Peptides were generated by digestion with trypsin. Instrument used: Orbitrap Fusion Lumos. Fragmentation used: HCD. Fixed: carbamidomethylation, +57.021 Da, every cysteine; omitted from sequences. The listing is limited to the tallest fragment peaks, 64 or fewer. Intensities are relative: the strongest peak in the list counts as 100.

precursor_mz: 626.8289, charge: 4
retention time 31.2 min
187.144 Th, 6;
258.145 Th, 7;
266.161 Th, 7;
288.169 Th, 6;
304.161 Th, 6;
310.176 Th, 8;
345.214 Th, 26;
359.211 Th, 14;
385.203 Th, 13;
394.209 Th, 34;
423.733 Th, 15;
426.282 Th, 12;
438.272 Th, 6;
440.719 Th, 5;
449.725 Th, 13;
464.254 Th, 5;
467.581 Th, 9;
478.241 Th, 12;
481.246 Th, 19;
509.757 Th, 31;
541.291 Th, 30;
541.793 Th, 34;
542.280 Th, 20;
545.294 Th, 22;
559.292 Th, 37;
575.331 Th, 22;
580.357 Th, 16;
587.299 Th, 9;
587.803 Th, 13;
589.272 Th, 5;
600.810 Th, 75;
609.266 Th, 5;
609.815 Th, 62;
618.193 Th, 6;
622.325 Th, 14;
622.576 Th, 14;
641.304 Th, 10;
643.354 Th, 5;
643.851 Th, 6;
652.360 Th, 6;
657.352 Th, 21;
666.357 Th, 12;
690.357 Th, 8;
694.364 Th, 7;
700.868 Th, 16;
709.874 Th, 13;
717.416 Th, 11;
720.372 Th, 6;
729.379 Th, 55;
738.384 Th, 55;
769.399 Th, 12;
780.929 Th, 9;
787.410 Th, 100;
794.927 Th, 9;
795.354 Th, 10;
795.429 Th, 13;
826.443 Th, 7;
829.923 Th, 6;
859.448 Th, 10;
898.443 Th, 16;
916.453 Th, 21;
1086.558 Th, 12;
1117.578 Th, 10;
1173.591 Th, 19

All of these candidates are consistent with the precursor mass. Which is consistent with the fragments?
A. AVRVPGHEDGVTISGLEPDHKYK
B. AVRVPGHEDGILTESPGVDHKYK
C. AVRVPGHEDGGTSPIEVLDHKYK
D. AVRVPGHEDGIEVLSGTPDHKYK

A - AVRVPGHEDGVTISGLEPDHKYK.

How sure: 99%
Peak annotations:
| m/z | ion |
|---|---|
| 310.176 | y2 +YK |
| 438.272 | y3 +K |
| 575.331 | y4 +H |
| 288.169 | y4 2+ |
| 690.357 | y5 +D |
| 787.410 | y6 +P |
| 394.209 | y6 2+ |
| 916.453 | y7 +E |
| 1086.558 | y9 +GL |
| 1173.591 | y10 +S |
| 587.299 | y10 2+ |
| 694.364 | y12 2+ +TI |
| 829.923 | y15 2+ +DGV |
| 426.282 | b4 |
| 580.357 | b6 +PG |
| 717.416 | b7 +H |
| 359.211 | b7 2+ |
| 423.733 | b8 2+ +E |
| 481.246 | b9 2+ +D |
| 509.757 | b10 2+ +G |
| 1117.578 | b11 +V |
| 559.292 | b11 2+ |
| 609.815 | b12 2+ +T |
| 666.357 | b13 2+ +I |
| 709.874 | b14 2+ +S |
| 738.384 | b15 2+ +G |
| 794.927 | b16 2+ +L |
| 859.448 | b17 2+ +E |
| 769.399 | y6-H2O |
| 385.203 | y6-H2O 2+ |
| 898.443 | y7-H2O |
| 449.725 | y7-H2O 2+ |
| 600.810 | b12-H2O 2+ |
| 657.352 | b13-H2O 2+ |
| 700.868 | b14-H2O 2+ |
| 729.379 | b15-H2O 2+ |
| 622.325 | parent-H2O 4+ |
| 622.576 | parent-NH3 4+ |
| 258.145 | internal-GVT |
| 266.161 | internal-HK |
| 478.241 | internal-PDHK |
| 641.304 | internal-PDHKY |
| 795.429 | b16 2+ 13C |